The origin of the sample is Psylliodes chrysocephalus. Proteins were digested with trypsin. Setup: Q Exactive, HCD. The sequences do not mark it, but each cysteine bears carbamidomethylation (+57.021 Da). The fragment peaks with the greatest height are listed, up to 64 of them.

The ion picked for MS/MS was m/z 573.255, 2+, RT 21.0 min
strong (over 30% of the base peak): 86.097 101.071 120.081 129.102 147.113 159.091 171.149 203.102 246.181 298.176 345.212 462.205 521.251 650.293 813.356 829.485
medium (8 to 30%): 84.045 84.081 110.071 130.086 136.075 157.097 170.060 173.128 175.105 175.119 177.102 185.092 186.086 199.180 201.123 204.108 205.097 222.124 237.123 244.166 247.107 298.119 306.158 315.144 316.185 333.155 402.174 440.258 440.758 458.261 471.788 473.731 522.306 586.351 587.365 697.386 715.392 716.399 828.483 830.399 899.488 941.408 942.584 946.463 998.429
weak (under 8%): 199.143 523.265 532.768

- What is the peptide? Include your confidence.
  FGQYESQMR (confidence 0.99)

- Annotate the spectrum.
  84.045 [Imm-E-H2O], 101.071 [Imm-Q], 120.081 [Imm-F], 136.075 [Imm-Y], 175.119 [y(1)+], 177.102 [a(2)+], 205.097 [b(2)+], 306.158 [y(2)+], 315.144 [b(3)-H2O+], 333.155 [b(3)+], 462.205 [y(7)-H2O++], 521.251 [y(4)+], 650.293 [y(5)+], 813.356 [y(6)+], 941.408 [y(7)+], 998.429 [y(8)+]

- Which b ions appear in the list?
  b2 and b3.

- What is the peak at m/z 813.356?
  For m/z 813.356, the assignment is y(6)+: the last 6 residues (YESQMR), charge 1+.

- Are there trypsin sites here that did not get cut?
  There are none.